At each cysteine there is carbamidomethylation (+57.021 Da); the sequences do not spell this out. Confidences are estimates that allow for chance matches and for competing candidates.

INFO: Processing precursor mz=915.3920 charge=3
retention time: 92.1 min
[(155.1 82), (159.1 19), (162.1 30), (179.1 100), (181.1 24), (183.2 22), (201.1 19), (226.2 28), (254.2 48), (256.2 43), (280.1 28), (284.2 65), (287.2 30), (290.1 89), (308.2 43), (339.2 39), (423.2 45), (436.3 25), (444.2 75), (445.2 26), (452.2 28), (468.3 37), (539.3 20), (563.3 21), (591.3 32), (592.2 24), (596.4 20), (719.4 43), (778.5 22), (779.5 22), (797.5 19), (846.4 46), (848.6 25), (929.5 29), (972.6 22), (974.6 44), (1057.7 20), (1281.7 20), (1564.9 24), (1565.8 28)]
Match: GCCFDSSIPGVPWCFKPLQEAEC 90%
PTMs: only the fixed ones; Formula: C119H174N30O37S4; Calculated monoisotopic mass: 2743.1539 Da; Error: +0.1 ppm; Share of listed intensity explained: 23%; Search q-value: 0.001; Stretches of unproven order: G1-V11, P12-W13, C14-F15, P17-A21
Ions assigned: 159.1 = imm W, 179.1 = y1, 308.2 = y2, 846.4 = y7, 974.6 = y8, 1281.7 = y10, 1564.9 = y12, 1565.8 = y12 iso1

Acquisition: Digestion enzyme: trypsin. The spectra were recorded with HCD fragmentation. Fragments were measured at unit resolution, so match them within 0.5 m/z.